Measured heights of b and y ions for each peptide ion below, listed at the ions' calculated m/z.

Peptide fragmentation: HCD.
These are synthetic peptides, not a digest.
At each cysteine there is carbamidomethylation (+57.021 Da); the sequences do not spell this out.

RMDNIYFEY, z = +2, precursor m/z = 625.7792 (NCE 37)
182.081 74 y1
259.113 1 b4 2+
288.149 4 b2
315.655 1 b5 2+
403.176 52 b3
517.219 78 b4
630.303 100 b5
793.366 93 b6
940.435 28 b7
1069.477 15 b8

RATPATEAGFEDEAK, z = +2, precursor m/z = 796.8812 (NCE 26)
147.113 44 y1
218.150 100 y2
329.193 38 b3
347.193 37 y3
428.220 6 b9 2+
462.219 32 y4
497.283 8 b5
501.754 6 b10 2+
566.275 7 b11 2+
591.262 17 y5
598.331 8 b6
623.789 17 b12 2+
688.310 21 b13 2+
723.828 6 b14 2+
727.373 38 b7
738.330 7 y6
795.352 18 y7
798.410 31 b8
855.432 30 b9
866.389 33 y8
1002.500 27 b10
1096.479 5 y10
1131.543 38 b11
1246.570 56 b12
1264.569 5 y12
1375.612 55 b13
1446.650 42 b14

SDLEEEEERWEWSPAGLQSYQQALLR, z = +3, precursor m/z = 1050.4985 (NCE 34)
175.119 36 y1
203.066 11 b2
288.203 16 y2
316.150 15 b3
401.287 14 y3
445.193 9 b4
472.324 26 y4
574.235 5 b5
600.383 25 y5
716.797 4 b11 2+
722.899 31 y13 2+
728.441 34 y6
853.352 5 b13 2+
891.505 38 y7
978.537 100 y8
1095.066 4 y18 2+
1106.595 80 y9
1117.464 21 b9
1159.587 4 y19 2+
1219.679 16 y10
1224.109 5 y20 2+
1275.556 5 b21 2+
1276.701 54 y11
1288.630 10 y21 2+
1303.544 13 b10
1347.738 17 y12
1353.151 10 y22 2+
1417.673 7 y23 2+
1432.586 48 b11
1444.791 56 y13
1531.823 12 y14
1618.666 16 b12
1705.698 17 b13

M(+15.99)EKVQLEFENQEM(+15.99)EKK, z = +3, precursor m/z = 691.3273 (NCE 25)
147.113 45 y1
275.208 66 y2
277.085 43 b2
316.657 9 b5 2+
373.199 24 b6 2+
404.250 10 y3
404.697 10 y6 2+
405.180 16 b3
437.721 83 b7 2+
461.719 62 y7 2+
504.249 30 b4
511.255 47 b8 2+
526.240 31 y8 2+
551.286 28 y4
575.776 31 b9 2+
599.774 100 y9 2+
632.307 54 b5
632.798 13 b10 2+
680.328 75 y5
696.827 18 b11 2+
720.837 29 y11 2+
745.391 52 b6
761.348 19 b12 2+
784.867 30 y12 2+
808.387 29 y6
834.401 73 y13 2+
874.434 98 b7
898.448 54 y14 2+
899.387 12 b14 2+
922.430 74 y7
962.970 11 y15 2+
963.435 22 b15 2+
1021.502 23 b8
1051.472 40 y8
1150.545 21 b9
1198.541 43 y9
1264.588 7 b10
1327.583 6 y10
1392.646 2 b11
1440.667 2 y11

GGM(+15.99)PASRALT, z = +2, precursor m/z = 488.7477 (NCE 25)
115.050 1 b2
120.066 3 y1
233.150 1 y2
262.086 23 b3
337.158 1 b7 2+
358.208 13 y7 2+
359.138 1 b4
372.677 3 b8 2+
429.219 8 b9 2+
430.175 2 b5
431.726 9 y8 2+
460.288 1 y4
517.208 1 b6
547.320 6 y5
618.357 3 y6
673.309 1 b7
715.410 100 y7
744.346 3 b8
857.430 4 b9
862.445 1 y8

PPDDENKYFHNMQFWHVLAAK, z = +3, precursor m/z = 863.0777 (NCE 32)
147.113 100 y1
218.150 71 y2
289.187 96 y3
402.271 97 y4
425.167 69 b4
501.340 39 y5
622.273 98 b10 2+
679.294 44 b11 2+
744.814 31 b12 2+
808.844 53 b13 2+
882.378 100 b14 2+
975.417 94 b15 2+
1043.947 59 b16 2+
1230.645 52 y10

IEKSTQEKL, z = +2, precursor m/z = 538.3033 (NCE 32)
132.102 8 y1
243.134 37 b2
260.197 22 y2
371.229 8 b3
389.239 8 y3
417.240 59 y7 2+
472.756 35 b8 2+
481.761 39 y8 2+
517.298 8 y4
618.346 16 y5
687.367 15 b6
705.378 60 y6
816.410 23 b7
833.473 100 y7
944.505 11 b8
962.515 40 y8

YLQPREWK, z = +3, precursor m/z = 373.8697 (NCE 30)
147.113 23 y1
277.155 3 b2
333.192 11 y2
358.198 25 y5 2+
405.213 4 b3
422.227 7 y6 2+
462.235 1 y3
478.769 13 y7 2+
618.336 3 y4
715.389 100 y5
843.447 3 y6

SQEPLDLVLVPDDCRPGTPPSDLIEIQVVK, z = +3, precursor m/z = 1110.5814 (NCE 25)
216.098 12 b2
345.140 12 b3
442.193 1 b4
473.308 1 y4
555.277 2 b5
586.392 1 y5
669.387 3 y12 2+
670.304 3 b6
715.435 1 y6
783.388 8 b7
882.457 14 b8
941.603 1 y8
946.465 1 b17 2+
955.014 5 y17 2+
995.541 11 b9
1012.528 3 y18 2+
1045.515 1 b19 2+
1070.041 1 y19 2+
1094.609 17 b10
1118.568 100 y20 2+
1168.102 26 y21 2+
1224.644 35 y22 2+
1274.178 17 y23 2+
1330.720 6 y24 2+
1337.767 1 y12
1388.234 4 y25 2+
1444.776 2 y26 2+
1493.302 12 y27 2+
1557.823 3 y28 2+